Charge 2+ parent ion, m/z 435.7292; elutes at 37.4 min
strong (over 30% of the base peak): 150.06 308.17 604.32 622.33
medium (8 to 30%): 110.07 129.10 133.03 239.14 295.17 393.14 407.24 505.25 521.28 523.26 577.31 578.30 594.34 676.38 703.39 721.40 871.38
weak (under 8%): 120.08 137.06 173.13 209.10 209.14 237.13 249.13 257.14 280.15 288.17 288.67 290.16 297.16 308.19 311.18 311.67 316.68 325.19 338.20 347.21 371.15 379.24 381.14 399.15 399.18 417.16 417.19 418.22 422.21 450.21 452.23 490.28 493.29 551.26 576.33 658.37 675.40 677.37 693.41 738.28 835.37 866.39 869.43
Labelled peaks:
| m/z | ion |
|---|---|
| 110.07 | imm(H) |
| 150.06 | y_1 |
| 209.10 | internal-AH |
| 209.14 | internal-HV-CO |
| 237.13 | internal-HV |
| 249.13 | y_2 |
| 290.16 | b_3-H2O |
| 308.17 | b_3 |
| 311.67 | b_6++ |
| 379.24 | a_4 |
| 407.24 | b_4 |
| 422.21 | internal-AHVN |
| 452.23 | internal-HVNT |
| 493.29 | a_5 |
| 521.28 | b_5 |
| 594.34 | a_6 |
| 604.32 | b_6-H2O |
| 622.33 | b_6 |
| 693.41 | a_7 |
| 703.39 | b_7-H2O |
| 721.40 | b_7 |
Interpretation: VAHVNTVM (confidence 98%)
Modifications: none; Molecular formula: C37H63N11O11S; Theoretical neutral mass: 869.4429 Da; Precursor mass error: +1.1 ppm; Intensity explained: 60%; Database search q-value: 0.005; Taxon: Homo sapiens; Observed mass: 869.444 Da; Residues the ladder does not order: V1-H3

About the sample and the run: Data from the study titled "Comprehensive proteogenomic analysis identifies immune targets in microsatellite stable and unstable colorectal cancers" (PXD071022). Sample source (organism): Homo sapiens. Recorded for this sample: material: primary tumor tissue (large intestine); clinical group: colorectal adenocarcinoma; extract: HLA class I peptides (W6/32 immunoprecipitation). A protease was not used on the sample before the peptides were measured. Data were collected on Orbitrap Ascend.